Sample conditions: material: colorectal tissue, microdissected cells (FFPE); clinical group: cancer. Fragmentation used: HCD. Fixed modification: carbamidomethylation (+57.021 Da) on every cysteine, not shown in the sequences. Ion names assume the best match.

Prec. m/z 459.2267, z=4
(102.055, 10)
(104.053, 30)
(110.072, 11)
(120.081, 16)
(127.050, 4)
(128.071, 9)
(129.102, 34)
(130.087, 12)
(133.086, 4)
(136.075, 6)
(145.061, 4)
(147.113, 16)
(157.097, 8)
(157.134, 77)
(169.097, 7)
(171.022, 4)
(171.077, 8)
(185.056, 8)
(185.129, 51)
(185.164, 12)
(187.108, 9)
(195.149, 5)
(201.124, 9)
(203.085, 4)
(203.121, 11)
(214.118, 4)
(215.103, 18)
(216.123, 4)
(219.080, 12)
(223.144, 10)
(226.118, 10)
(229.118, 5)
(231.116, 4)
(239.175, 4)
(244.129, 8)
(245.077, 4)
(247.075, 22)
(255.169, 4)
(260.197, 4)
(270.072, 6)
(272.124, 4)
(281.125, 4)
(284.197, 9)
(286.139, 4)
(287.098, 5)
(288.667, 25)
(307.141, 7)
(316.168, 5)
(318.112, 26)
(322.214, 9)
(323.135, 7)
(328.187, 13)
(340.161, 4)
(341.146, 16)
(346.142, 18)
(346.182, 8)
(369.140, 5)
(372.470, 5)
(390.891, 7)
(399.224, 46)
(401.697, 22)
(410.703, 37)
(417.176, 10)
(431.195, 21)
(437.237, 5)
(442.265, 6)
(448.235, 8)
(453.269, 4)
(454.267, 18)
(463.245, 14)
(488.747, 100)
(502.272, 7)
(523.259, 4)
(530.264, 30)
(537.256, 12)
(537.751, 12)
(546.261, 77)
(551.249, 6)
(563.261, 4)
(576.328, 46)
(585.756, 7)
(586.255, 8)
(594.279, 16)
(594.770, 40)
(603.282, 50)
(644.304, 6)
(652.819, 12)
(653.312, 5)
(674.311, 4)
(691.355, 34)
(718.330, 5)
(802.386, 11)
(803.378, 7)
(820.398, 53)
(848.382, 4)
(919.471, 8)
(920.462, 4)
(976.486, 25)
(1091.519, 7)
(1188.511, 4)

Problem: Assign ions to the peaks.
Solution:
- y1, 147.113
- y2, 307.141
- y3, 463.245
- y4, 576.328
- y4 2+, 288.667
- y5, 691.355
- y5 2+, 346.182
- y6, 820.398
- y6 2+, 410.703
- y7, 919.471
- y8, 976.486
- y8 2+, 488.747
- y9, 1091.519
- y9 2+, 546.261
- y10 2+, 603.282
- y11 2+, 652.819
- y12 2+, 718.330
- b2, 185.129
- b3, 284.197
- b4, 399.224
- b5, 530.264
- y1-H2O, 129.102
- y1-NH3, 130.087
- y6-H2O, 802.386
- y6-NH3, 803.378
- y6-H2O 2+, 401.697
- y9-H2O 2+, 537.256
- y9-NH3 2+, 537.751
- y10-H2O 2+, 594.279
- y10-NH3 2+, 594.770
- y11-NH3 2+, 644.304
- a2, 157.134
- a5, 502.272
- internal-GV, 157.097
- internal-VD-CO, 187.108
- internal-VE-CO, 201.124
- internal-MV-CO, 203.121
- internal-VN, 214.118
- internal-VD, 215.103
- internal-DM-CO, 219.080
- internal-VE, 229.118
- internal-MV, 231.116
- internal-ED, 245.077
- internal-DM, 247.075
- internal-DGV, 272.124
- internal-GVE, 286.139
- internal-NDG, 287.098
- internal-LVD, 328.187
- internal-VDM, 346.142
- E immonium, 102.055
- M immonium, 104.053

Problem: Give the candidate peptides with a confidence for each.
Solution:
1. ALVDMVNDGVEDLRCK (confident)

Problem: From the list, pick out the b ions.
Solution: b2, b3, b4 and b5.